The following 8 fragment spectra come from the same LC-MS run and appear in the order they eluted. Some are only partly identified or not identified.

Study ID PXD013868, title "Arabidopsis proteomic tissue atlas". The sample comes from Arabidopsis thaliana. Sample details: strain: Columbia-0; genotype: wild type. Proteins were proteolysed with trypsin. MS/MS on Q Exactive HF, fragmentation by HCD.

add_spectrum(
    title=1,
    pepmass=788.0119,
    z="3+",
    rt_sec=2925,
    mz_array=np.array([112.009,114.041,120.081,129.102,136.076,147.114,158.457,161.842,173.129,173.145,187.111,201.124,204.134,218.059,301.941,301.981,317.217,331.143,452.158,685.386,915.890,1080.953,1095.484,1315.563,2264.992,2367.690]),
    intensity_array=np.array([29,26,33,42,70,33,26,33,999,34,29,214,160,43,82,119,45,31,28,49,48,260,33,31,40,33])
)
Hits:
  SIGC(cam)LASSHDNENEDEQSAIGK with an M+1 precursor [60%]
Assigned peaks: y1-H2O 129.10; y1 147.11; a2 173.13; y2-NH3 187.11; b2 201.12; y2 204.13; internal GC(cam) 218.06; y3 317.22; internal IGC(cam) 331.14; y17 2+ 915.89; y20 2+ 1080.95; y12-H2O 1315.56

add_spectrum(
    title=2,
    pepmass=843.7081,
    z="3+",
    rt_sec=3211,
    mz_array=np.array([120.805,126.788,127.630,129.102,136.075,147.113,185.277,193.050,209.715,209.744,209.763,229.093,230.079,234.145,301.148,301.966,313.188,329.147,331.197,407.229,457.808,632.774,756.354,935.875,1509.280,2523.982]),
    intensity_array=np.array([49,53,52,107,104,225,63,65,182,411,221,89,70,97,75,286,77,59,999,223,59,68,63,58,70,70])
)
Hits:
  GGDVESGKSEHADSDSDTFYIPSK with an M+1 precursor [60%]
Assigned peaks: y1-H2O 129.10; Y immonium 136.08; y1 147.11; b3 230.08; y2 234.15; a4 301.15; y3-H2O 313.19; b4 329.15; y3 331.20

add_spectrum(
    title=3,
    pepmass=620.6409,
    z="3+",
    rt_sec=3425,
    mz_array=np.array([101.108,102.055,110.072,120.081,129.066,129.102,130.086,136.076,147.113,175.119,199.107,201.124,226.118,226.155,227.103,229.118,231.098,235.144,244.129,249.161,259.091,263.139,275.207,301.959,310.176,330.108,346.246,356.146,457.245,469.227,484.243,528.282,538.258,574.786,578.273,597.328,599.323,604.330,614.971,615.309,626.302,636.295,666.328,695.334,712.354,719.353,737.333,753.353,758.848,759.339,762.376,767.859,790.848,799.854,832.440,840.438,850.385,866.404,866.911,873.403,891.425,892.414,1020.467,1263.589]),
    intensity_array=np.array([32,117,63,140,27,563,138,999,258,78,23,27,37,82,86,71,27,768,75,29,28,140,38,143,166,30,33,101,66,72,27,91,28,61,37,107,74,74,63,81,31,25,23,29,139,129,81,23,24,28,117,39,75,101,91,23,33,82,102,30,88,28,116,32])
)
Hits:
  KPEEIN(deam)KEEYAAFYK [99%]
Assigned peaks: a1 101.11; E immonium 102.06; F immonium 120.08; y1-H2O 129.10; y1-NH3 130.09; Y immonium 136.08; y1 147.11; internal PE-CO 199.11; internal IN(deam)-CO 201.12; b2 226.16; internal PE 227.10; internal IN(deam) 229.12; internal EE-CO 231.10; internal N(deam)K 244.13; internal EE 259.09; y2 310.18; internal PEE 356.15; y3 457.25; internal PEEI 469.23; b4 484.24; y4 528.28; y9 2+ 574.79; b5 597.33; y5 599.32; precursor-NH3 3+ 614.97; precursor-NH3 3+ 13C 615.31; b6-NH3 695.33; b6 712.35; y12 2+ 753.35; y6 762.38; b7 840.44; y14 2+ 866.40; y14 2+ 13C 866.91; y7-H2O 873.40; y7 891.43; y8 1020.47; y10 1263.59

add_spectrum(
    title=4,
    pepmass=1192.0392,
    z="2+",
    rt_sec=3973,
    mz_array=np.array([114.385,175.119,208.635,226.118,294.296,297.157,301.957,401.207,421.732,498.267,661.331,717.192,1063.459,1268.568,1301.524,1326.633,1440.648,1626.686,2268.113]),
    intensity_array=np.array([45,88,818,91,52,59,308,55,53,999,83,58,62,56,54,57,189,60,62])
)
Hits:
  GVTPQASDWN(deam)GYQASSAYPPER with an M+1 precursor [85%]
Assigned peaks: y1 175.12; internal PQ 226.12; internal PQA 297.16; y3 401.21; y4 498.27; y5 661.33; y11 1268.57; y13 1440.65; y14 1626.69

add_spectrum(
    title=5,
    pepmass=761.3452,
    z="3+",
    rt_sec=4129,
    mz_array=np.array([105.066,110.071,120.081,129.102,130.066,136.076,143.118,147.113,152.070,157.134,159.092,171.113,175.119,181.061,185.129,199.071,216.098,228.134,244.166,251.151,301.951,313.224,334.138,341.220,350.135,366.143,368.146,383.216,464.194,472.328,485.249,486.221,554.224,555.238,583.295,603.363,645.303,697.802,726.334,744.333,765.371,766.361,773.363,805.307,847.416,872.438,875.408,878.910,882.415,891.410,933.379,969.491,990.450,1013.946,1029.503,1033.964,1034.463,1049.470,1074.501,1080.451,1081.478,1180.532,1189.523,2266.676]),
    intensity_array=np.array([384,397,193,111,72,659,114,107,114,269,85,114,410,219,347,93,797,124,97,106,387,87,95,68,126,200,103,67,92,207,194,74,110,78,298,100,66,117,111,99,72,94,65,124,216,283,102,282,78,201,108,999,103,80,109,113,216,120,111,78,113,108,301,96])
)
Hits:
  SQSSESSSLSIDSDW(kyn)VAEHAR [40%]
Assigned peaks: H immonium 110.07; W immonium 159.09; y1 175.12; b2-NH3 199.07; b2 216.10; y3 383.22; y5 583.30; y7 872.44; y16 2+ 882.42; y18 2+ 990.45; y19 2+ 1033.96; y19 2+ 13C 1034.46; y9 1074.50; y10 1189.52

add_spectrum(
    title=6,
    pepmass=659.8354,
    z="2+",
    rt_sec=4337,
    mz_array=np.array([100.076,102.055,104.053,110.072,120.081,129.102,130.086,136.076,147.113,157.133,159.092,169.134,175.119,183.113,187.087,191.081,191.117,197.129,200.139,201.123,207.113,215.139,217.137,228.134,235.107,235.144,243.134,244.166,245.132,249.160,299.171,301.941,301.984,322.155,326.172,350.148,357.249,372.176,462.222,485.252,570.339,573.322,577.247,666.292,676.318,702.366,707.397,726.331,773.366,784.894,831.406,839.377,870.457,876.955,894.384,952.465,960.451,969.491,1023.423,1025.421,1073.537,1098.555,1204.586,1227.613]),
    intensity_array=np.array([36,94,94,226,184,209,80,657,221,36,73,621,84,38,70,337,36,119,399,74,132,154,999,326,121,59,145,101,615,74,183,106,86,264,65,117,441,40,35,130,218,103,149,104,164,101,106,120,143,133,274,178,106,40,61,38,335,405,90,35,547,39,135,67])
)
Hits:
  IMLEEETDPLK with an M+1 precursor [99%]
Assigned peaks: E immonium 102.06; M immonium 104.05; y1-H2O 129.10; y1-NH3 130.09; y1 147.11; a2 217.14; b2 245.13; internal DPL 326.17; y3 357.25; internal LEE 372.18; y5 573.32; y6 702.37; y7 831.41; y8 960.45; y9 1073.54; y10 1204.59

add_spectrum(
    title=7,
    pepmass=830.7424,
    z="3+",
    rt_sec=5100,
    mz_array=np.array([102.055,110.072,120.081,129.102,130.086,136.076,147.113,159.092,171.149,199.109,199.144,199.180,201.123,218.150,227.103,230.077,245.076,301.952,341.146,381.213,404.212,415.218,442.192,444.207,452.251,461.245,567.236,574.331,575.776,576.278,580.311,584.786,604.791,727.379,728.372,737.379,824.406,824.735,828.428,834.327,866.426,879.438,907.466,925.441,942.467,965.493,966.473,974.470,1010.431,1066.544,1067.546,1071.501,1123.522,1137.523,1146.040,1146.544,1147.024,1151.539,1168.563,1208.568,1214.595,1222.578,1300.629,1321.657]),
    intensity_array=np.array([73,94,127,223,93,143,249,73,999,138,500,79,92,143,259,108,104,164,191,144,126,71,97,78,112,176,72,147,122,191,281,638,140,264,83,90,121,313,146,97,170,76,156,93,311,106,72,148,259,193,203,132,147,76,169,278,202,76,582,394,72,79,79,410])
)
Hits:
  VVSEQVGHAWDLPENTFGAAYAK with an M+1 precursor [99%]
Assigned peaks: E immonium 102.06; H immonium 110.07; F immonium 120.08; y1-H2O 129.10; y1-NH3 130.09; Y immonium 136.08; y1 147.11; W immonium 159.09; a2 171.15; internal PE-CO 199.11; b2 199.14; y2-NH3 201.12; y2 218.15; internal PE 227.10; internal PEN 341.15; y3 381.21; b4 415.22; internal PENT 442.19; internal VSEQ 444.21; y4 452.25; y11-H2O 2+ 575.78; y11-NH3 2+ 576.28; y6 580.31; y11 2+ 584.79; b11 2+ 604.79; y7 727.38; precursor-H2O 3+ 824.41; precursor-NH3 3+ 824.74; y8 828.43; b9 907.47; y9-NH3 925.44; y9 942.47; y10 1071.50; y21-NH3 2+ 1137.52; y21 2+ 1146.04; y21 2+ 13C 1146.54; y11-NH3 1151.54; y11 1168.56; b11 1208.57; b12 1321.66

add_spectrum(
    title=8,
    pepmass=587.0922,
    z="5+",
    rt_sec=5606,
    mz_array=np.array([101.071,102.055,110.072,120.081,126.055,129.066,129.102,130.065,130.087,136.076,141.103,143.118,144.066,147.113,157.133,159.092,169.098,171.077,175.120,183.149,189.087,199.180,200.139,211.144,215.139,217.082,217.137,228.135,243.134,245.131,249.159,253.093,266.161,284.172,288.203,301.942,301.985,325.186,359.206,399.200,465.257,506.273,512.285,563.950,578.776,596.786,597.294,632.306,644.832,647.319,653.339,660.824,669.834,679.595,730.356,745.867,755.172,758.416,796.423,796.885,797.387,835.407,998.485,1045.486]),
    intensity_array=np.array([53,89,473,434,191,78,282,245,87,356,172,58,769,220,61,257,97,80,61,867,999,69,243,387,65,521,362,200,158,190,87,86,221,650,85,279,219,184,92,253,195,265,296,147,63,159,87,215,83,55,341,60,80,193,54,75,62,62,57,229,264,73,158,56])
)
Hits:
  DTPINLAQHTYWNLAGHDSGNILDHK with an M+1 precursor [85%]
Assigned peaks: Q immonium 101.07; H immonium 110.07; y1-H2O 129.10; y1-NH3 130.09; Y immonium 136.08; y1 147.11; W immonium 159.09; a2 189.09; b2 217.08; y2-H2O 266.16; y2 284.17; internal PIN 325.19; y3 399.20; y4 512.29; y11 2+ 596.79; y12 2+ 632.31; y14 2+ 745.87; y7 796.42; y21 3+ 797.39; y22 3+ 835.41; y9 998.49